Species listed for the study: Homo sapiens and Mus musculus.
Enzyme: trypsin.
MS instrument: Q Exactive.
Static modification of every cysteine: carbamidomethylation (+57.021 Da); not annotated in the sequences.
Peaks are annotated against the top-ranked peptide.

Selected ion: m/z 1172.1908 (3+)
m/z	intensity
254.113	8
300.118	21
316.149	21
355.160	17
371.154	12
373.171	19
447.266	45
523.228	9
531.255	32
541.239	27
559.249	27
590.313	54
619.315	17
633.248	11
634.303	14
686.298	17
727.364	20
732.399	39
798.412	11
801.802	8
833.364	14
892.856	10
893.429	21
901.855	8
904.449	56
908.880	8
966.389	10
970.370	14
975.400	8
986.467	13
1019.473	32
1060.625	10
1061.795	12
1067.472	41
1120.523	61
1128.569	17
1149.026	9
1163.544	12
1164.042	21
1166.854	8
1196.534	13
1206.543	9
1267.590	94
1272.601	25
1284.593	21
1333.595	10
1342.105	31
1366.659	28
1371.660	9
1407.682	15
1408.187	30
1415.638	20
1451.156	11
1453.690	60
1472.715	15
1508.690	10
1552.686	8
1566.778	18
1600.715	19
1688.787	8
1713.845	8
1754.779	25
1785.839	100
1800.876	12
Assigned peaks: int. DPS 300.118; b3 316.149; int. PSDA 371.154; int. LGDS 373.171; y4 447.266; y6 619.315; y12++ 634.303; b7 686.298; y7 732.399; b8 833.364; y9 904.449; y10 1019.473; y11 1120.523; y22++ 1206.543; y12 1267.590; y24++ 1284.593; y13 1366.659; y14 1453.690; y15 1566.778; y16 1713.845; y17 1800.876
Rank 1: SLDPSDAFNGVDCNSLSFLSVFTDGDLGDSGKR + a sodium ion in place of a proton (+21.982 Da) (site open) (90%)
Neutral mass: 3513.551 Da